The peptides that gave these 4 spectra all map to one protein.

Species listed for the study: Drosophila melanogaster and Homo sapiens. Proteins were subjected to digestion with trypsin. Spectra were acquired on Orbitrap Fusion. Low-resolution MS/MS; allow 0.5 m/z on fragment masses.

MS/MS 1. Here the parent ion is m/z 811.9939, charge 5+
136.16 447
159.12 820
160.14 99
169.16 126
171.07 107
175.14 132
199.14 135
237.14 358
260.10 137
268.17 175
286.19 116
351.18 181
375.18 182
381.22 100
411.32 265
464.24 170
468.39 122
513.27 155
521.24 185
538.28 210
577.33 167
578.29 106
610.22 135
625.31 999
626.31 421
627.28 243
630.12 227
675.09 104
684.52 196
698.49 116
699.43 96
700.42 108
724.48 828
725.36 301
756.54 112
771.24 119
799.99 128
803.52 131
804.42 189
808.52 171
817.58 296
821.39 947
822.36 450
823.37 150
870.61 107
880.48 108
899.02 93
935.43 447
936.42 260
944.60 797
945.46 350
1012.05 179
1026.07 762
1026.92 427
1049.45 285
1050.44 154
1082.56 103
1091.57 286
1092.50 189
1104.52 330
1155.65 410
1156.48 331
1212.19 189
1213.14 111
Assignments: 175.14 -> y1 | 375.18 -> y3 | 538.28 -> y4 | 625.31 -> y5 | 821.39 -> y7 | 1049.45 -> y9 | 817.58 -> y14^2+ | 237.14 -> b2 | 351.18 -> b3 | 464.24 -> b4 | 577.33 -> b5 | 756.54 -> b13^2+ | 799.99 -> b14^2+ | 944.60 -> b16^2+ | 1026.07 -> b17^2+ | 1091.57 -> b18^2+ | 1155.65 -> b19^2+ | 1212.19 -> b20^2+ | 521.24 -> y4-NH3 | 804.42 -> y7-NH3 | 1082.56 -> b18-H2O^2+ | 468.39 -> b8^2+ or y8^2+ | 724.48 -> y6 or y13^2+ | 935.43 -> y8 or b8 | 136.16 -> Y immonium | 159.12 -> W immonium | 626.31 -> y5 isotope | 822.36 -> y7 isotope | 1050.44 -> y9 isotope
Candidate: VHNILKDDPNHDLSC[Carbamidomethyl]EYMQLWPTSINNPVSYSLR, probability 99%

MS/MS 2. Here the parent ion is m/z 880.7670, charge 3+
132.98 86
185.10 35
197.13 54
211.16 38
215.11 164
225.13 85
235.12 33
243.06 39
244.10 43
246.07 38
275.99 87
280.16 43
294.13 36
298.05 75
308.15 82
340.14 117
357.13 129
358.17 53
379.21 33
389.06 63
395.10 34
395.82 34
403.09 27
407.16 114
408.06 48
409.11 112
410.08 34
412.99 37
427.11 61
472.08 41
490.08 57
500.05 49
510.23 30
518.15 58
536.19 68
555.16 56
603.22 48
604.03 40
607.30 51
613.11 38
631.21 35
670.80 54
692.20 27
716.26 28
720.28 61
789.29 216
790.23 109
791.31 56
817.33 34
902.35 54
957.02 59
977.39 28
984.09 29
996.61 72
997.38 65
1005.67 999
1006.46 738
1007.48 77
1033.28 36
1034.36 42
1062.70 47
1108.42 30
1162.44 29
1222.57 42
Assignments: 294.13 -> y2 | 555.16 -> y4 | 692.20 -> y5 | 789.29 -> y6 | 902.35 -> y7 | 1162.44 -> y9 | 957.02 -> y16^2+ | 1005.67 -> y17^2+ | 243.06 -> b2 | 518.15 -> b4 | 631.21 -> b5 | 275.99 -> y2-H2O | 225.13 -> b2-H2O | 340.14 -> b3-H2O | 500.05 -> b4-H2O | 613.11 -> b5-H2O | 215.11 -> a2 | 790.23 -> y6 isotope
Candidate: ELDC[Carbamidomethyl]LPPLVEALQEMLPHC[Carbamidomethyl]TFK, probability 99%

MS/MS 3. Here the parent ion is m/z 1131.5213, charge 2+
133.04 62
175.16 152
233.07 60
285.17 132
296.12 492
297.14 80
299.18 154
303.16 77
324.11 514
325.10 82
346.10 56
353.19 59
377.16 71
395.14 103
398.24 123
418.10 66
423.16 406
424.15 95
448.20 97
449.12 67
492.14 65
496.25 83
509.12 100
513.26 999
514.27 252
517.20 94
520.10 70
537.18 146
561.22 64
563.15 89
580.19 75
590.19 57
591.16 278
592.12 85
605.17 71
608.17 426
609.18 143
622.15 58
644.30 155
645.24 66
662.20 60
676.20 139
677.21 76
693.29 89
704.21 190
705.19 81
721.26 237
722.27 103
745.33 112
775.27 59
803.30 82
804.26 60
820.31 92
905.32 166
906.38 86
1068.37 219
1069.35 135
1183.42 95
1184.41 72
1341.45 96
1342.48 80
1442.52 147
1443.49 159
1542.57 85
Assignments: 175.16 -> y1 | 303.16 -> y2 | 513.26 -> y4 | 644.30 -> y5 | 745.33 -> y6 | 905.32 -> y7 | 1068.37 -> y8 | 1183.42 -> y9 | 1341.45 -> y11 | 1442.52 -> y12 | 324.11 -> b2 | 423.16 -> b3 | 537.18 -> b4 | 608.17 -> b5 | 721.26 -> b6 | 820.31 -> b7 | 285.17 -> y2-H2O | 398.24 -> y3-H2O | 496.25 -> y4-NH3 | 662.20 -> y11-H2O^2+ | 520.10 -> b4-NH3 | 590.19 -> b5-H2O | 591.16 -> b5-NH3 | 704.21 -> b6-NH3 | 803.30 -> b7-NH3 | 133.04 -> a1 | 296.12 -> a2 | 395.14 -> a3 | 509.12 -> a4 | 580.19 -> a5 | 693.29 -> a6 | 424.15 -> b3 isotope | 514.27 -> y4 isotope | 592.12 -> b5-NH3 isotope | 609.18 -> b5 isotope | 645.24 -> y5 isotope | 705.19 -> b6-NH3 isotope | 722.27 -> b6 isotope | 906.38 -> y7 isotope | 1069.35 -> y8 isotope | 1184.41 -> y9 isotope | 1342.48 -> y11 isotope | 1443.49 -> y12 isotope
Candidate: C[Carbamidomethyl]YVNALVTGTDYC[Carbamidomethyl]TMPLQR, probability 99%

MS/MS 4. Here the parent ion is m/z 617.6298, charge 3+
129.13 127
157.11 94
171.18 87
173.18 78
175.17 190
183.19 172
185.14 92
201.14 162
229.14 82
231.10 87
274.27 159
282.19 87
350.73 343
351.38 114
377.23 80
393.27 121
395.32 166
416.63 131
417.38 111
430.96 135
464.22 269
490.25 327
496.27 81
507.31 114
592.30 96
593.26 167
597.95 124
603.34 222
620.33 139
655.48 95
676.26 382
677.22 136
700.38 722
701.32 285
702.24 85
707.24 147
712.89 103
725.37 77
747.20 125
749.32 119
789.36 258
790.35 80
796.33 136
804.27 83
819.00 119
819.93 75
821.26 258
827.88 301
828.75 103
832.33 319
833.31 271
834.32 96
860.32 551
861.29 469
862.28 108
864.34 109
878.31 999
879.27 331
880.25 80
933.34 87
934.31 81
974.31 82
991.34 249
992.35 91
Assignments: 175.17 -> y1 | 377.23 -> y3 | 464.22 -> y4 | 593.26 -> y5 | 707.24 -> y6 | 821.26 -> y7 | 878.31 -> y8 | 991.34 -> y9 | 496.27 -> y9^2+ | 676.26 -> b6 | 789.36 -> b7 | 395.32 -> b7^2+ | 860.32 -> b8 | 804.27 -> y7-NH3 | 677.22 -> b6 isotope | 790.35 -> b7 isotope | 879.27 -> y8 isotope | 992.35 -> y9 isotope
Candidate: M[Oxidation]KGDLDLAIGNNESAMR, probability 99%

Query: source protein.
Integrator complex subunit 8 (IntS8, A1ZAK1, Drosophila melanogaster).

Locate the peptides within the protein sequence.
ELDCLPPLVEALQEMLPHCTFK (436-457), VHNILKDDPNHDLSCEYMQLWPTSINNPVSYSLR (788-821), MKGDLDLAIGNNESAMR (847-863), CYVNALVTGTDYCTMPLQR (864-882).

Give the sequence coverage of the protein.
Residues covered: 92; residues in the protein: 1007; coverage: 9%.